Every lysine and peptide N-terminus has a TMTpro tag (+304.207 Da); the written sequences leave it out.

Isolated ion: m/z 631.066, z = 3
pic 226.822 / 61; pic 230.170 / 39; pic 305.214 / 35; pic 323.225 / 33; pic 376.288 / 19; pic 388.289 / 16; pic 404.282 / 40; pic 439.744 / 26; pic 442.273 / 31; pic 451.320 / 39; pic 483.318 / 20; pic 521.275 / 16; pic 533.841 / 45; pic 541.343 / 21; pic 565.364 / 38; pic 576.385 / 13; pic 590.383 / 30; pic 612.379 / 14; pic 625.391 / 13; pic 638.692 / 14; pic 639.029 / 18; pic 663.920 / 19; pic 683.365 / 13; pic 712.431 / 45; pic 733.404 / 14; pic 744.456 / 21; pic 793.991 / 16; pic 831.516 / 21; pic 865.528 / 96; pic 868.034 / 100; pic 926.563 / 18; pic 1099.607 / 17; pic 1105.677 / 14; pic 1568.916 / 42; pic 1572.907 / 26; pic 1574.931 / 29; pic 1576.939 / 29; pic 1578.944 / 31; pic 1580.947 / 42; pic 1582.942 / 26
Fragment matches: 451.32 (y1) | 565.36 (y2) | 712.43 (y3) | 926.56 (y5) | 744.46 (y7²⁺) | 404.28 (b1) | 483.32 (b3²⁺) | 533.84 (b4²⁺) | 590.38 (b5²⁺) | 663.92 (b6²⁺) | 376.29 (a1) | 625.39 (precursor-NH3³⁺) | 305.21 (intact tag)
Sequences that fit:
* VKETLFNK [0.99]
Elemental formula: C69[13C]21H150N14[15N]6O22
Intensity explained: 32%
From protein: Uncharacterized protein (Bd0622, Q6MQ61)
Measured neutral mass: 1890.176 Da
Residues the ladder does not order: K2-E3

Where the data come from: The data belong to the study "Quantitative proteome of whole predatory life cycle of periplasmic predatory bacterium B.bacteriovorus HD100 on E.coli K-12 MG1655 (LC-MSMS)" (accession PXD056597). Organism: Bdellovibrio bacteriovorus HD100. The sample: strain: HD100 and K-12 MG1655; material: cell pellet; genotype: wild type; medium: Ca/HEPES buffer. Digestion enzyme: trypsin. The peptides were measured on Orbitrap Fusion Lumos.